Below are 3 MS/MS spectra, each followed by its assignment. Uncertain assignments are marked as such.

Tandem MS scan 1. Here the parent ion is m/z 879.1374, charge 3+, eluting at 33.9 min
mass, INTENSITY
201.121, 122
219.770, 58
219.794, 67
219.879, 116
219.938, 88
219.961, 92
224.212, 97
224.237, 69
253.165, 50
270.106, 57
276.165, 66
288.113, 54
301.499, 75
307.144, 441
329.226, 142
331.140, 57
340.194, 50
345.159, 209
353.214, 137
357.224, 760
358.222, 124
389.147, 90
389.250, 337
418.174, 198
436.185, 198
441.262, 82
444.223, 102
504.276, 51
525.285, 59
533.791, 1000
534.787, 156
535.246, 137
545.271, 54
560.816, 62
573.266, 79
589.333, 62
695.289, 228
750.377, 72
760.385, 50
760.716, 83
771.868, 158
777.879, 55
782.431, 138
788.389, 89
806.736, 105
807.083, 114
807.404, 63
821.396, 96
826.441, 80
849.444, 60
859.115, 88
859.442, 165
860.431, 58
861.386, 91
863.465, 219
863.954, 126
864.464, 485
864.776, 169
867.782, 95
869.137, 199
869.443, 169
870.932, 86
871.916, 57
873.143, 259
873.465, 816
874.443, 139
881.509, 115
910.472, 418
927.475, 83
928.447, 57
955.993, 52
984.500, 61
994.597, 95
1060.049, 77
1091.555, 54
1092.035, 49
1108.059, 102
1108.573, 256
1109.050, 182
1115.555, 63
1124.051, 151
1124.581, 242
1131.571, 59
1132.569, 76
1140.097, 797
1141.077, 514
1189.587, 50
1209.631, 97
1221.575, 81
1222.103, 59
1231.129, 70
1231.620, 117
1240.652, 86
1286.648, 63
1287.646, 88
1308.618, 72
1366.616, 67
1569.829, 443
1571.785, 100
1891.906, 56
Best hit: SLRPGGTLVISGATSGDRPSHAELTR
Certainty: 0.70
Lower-ranked matches: SLRPGGTIVISGATSGDRPSHAELTR [0.25]
The I/L forms fit the peaks equally well.
Fragment matches (first sequence):
b2+	201.12
y2+	276.17
a3+	329.23
b3-NH3+	340.19
b3+	357.22
y3+	389.25
b9++	441.26
y9-NH3++	525.29
y9++	533.79
b12-H2O++	560.82
y5+	589.33
y15++	777.88
y16++	821.40
b18++	863.47
y17-NH3++	869.44
parent-H2O+++	873.14
parent-NH3+++	873.47
b9+	881.51
y8+	910.47
y18++	927.48
b10+	994.60
y22++	1091.56
b23-NH3++	1115.56
y23-NH3++	1131.57
y23++	1140.10
y24-NH3++	1209.63
y11-NH3+	1221.58
b25++	1231.13
b25++ M+1	1231.62
y12-NH3+	1308.62
b17+	1569.83

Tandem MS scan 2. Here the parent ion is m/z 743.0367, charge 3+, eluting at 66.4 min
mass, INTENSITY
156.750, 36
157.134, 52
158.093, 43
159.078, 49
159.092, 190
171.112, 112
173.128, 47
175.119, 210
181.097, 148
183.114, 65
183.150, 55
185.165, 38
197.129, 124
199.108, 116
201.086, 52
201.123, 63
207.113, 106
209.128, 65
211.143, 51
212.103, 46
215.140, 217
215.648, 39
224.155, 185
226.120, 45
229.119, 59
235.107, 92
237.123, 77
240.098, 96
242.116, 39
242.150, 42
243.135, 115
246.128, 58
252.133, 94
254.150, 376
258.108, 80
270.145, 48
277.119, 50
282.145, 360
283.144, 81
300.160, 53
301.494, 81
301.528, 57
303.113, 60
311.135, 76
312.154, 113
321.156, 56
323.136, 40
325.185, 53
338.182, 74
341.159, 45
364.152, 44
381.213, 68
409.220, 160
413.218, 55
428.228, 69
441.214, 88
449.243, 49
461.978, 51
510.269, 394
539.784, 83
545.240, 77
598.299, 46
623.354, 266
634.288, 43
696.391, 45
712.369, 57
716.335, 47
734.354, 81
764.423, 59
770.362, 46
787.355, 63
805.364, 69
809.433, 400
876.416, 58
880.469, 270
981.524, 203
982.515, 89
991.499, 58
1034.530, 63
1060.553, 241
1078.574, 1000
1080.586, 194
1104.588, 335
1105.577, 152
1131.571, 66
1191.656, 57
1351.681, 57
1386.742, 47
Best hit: ELSFEQAAC(+57.02)LPTAWLTAYR
Certainty: 0.99
Fragment matches:
y1-NH3+	158.09
W immonium	159.09
internal-PT-CO	171.11
internal-LS-CO	173.13
y1+	175.12
internal-PT-H2O	181.10
internal-LS-H2O	183.11
internal-LP-CO	183.15
internal-PT	199.11
internal-LS	201.12
internal-SF-CO	207.11
internal-LP	211.14
a2+	215.14
internal-SF	235.11
internal-EQ-H2O	240.10
b2+	243.14
internal-PTA-H2O	252.13
internal-EQ	258.11
internal-PTA	270.15
internal-FE	277.12
internal-AAC(+57.02)	303.11
b3-H2O+	312.15
y2-NH3+	321.16
y2+	338.18
internal-SFE	364.15
y3+	409.22
internal-LTAY	449.24
y4+	510.27
y9++	539.78
y5+	623.35
b6-H2O+	716.34
b7-H2O+	787.36
y6+	809.43
b8+	876.42
y7+	880.47
y8+	981.52
y9-H2O+	1060.55
y9+	1078.57
y10+	1191.66
y11+	1351.68

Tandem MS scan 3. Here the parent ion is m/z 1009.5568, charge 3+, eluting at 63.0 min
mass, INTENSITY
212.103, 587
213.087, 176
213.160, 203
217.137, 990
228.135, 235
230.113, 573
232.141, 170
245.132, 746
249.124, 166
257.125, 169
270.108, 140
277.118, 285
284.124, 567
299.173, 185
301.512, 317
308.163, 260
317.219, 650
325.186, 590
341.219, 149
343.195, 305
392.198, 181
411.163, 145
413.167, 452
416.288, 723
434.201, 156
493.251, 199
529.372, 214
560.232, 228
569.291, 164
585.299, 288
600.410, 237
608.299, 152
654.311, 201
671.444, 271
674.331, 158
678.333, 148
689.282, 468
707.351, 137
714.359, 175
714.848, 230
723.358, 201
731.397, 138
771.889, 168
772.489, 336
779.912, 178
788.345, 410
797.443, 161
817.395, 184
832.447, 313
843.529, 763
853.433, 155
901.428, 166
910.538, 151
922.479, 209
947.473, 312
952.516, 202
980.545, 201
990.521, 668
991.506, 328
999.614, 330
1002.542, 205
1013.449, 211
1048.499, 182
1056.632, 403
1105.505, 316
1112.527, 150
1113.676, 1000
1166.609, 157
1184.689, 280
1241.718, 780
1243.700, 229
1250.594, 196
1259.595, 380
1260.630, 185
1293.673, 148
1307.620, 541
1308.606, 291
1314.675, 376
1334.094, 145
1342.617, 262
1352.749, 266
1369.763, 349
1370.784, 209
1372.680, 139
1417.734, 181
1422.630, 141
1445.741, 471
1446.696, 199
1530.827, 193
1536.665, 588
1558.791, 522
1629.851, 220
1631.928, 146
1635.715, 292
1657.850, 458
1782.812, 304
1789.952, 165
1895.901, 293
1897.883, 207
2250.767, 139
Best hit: MLFTNAGVRPGDSVLVQGAGGGVATAAIVLGK
Certainty: 0.99
Fragment matches:
internal-VL	213.16
a2+	217.14
internal-VQ	228.14
b2+	245.13
internal-FT	249.12
internal-QGA	257.13
internal-PGD	270.11
y3+	317.22
internal-LVQ	341.22
internal-VATA	343.20
b3+	392.20
y4+	416.29
internal-FTNA	434.20
b4+	493.25
y5+	529.37
internal-PGDSVL	569.29
y6+	600.41
y7+	671.44
b6+	678.33
b14-H2O++	714.36
b14-NH3++	714.85
b14++	723.36
y8+	772.49
b15++	779.91
b8-NH3+	817.40
y9+	843.53
b9+	990.52
y11+	999.61
y12+	1056.63
y13+	1113.68
y14+	1184.69
y15+	1241.72
b12+	1259.60
y16-NH3+	1352.75
y16+	1369.76
b14+	1445.74
b15+	1558.79
b16+	1657.85

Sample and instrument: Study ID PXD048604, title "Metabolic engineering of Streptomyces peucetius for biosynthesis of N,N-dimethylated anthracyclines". This one is from Streptomyces peucetius subsp. caesius. The protease here was trypsin. Instrument and fragmentation method: Q Exactive HF, HCD.